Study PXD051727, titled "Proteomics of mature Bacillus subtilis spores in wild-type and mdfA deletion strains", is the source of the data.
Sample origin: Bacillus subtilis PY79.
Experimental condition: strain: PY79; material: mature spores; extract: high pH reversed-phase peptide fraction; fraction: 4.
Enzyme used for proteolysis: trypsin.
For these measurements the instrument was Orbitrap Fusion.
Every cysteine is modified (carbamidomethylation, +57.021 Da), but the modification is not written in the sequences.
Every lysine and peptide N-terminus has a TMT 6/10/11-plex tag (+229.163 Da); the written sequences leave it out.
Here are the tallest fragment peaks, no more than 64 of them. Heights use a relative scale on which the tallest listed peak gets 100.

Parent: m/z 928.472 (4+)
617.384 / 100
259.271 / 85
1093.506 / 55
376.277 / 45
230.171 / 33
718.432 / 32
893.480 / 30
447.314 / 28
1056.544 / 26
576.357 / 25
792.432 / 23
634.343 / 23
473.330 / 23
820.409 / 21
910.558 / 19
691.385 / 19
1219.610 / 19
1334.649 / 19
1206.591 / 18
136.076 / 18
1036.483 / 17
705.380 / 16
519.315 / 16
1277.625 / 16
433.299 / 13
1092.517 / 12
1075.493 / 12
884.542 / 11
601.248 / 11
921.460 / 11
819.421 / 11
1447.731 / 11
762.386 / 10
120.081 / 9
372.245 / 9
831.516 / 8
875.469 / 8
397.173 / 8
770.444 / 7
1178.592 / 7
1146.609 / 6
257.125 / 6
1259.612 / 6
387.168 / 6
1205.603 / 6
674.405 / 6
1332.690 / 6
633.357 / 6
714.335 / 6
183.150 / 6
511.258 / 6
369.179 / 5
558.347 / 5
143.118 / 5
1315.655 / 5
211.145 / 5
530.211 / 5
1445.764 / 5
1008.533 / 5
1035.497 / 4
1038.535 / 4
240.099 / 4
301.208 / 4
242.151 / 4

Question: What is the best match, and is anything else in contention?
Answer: AAFN[+0.9840]ADTDGLAGIQQFAGDATLLYYTTDEAK, 98%

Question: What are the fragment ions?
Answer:
immonium F	120.08
immonium Y	136.08
tag ion	230.17
internal-IQ	242.15
internal-QQ	257.13
b1	301.21
b2	372.25
y1	376.28
y2	447.31
b3	519.32
y3-H2O	558.35
y3	576.36
b4	634.34
y4	691.39
b5	705.38
y5	792.43
b6	820.41
y6-H2O	875.47
y6	893.48
b7	921.46
b8	1036.48
y7-H2O	1038.54
y7	1056.54
b9-H2O	1075.49
b9	1093.51
a10	1178.59
b10	1206.59
y8	1219.61
b11-H2O	1259.61
b11	1277.63
y9-NH3	1315.66
y9	1332.69
b12	1334.65
b13	1447.73

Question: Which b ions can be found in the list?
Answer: b1, b2, b3, b4, b5, b6, b7, b8, b9, b10, b11, b12 and b13.

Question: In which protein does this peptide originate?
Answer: 1,4-dihydroxy-2-naphthoyl-CoA synthase (menB, P23966), residues 220 to 250.

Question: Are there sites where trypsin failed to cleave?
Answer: None.